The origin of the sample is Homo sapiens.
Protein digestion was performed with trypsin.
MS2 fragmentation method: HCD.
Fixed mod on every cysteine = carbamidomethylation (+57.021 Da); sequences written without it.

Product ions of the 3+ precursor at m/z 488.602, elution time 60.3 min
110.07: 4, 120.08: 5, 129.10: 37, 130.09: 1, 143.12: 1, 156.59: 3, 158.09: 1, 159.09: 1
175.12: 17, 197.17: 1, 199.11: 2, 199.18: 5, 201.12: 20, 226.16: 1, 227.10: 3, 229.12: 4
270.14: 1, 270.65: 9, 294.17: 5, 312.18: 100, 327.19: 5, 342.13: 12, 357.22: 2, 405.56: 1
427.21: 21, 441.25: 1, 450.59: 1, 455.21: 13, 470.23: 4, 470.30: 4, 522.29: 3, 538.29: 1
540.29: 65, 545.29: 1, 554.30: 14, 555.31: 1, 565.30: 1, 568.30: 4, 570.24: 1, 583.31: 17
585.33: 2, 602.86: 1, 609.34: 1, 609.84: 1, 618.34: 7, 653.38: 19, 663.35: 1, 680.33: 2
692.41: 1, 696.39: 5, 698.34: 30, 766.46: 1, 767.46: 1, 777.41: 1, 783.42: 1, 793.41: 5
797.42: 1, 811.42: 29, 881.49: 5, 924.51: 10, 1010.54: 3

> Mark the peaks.
175.12 y(1); 312.18 y(2); 156.59 y(2)++; 427.21 y(3); 540.29 y(4); 270.65 y(4)++; 653.38 y(5); 327.19 y(5)++; 766.46 y(6); 881.49 y(7); 441.25 y(7)++; 1010.54 y(8); 554.30 y(9)++; 618.34 y(10)++; 229.12 b(2); 357.22 b(3); 583.31 b(5); 698.34 b(6); 811.42 b(7); 924.51 b(8); 158.09 y(1)-NH3; 294.17 y(2)-H2O; 522.29 y(4)-H2O; 545.29 y(9)-H2O++; 609.34 y(10)-H2O++; 565.30 b(5)-H2O; 680.33 b(6)-H2O; 793.41 b(7)-H2O; 568.30 b(10)-NH3++; 201.12 a(2); 783.42 a(7); 199.11 int. PE-CO; 226.16 int. KP; 227.10 int. PE; 342.13 int. PEN(+0.98); 455.21 int. PEN(+0.98)L; 470.23 int. KPEN(+0.98); 110.07 Imm-H; 609.84 y(10)-H2O++ M+1

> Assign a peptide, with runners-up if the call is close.
DLKPEN(+0.98)LILDHR (confidence 99%)

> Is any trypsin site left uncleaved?
No.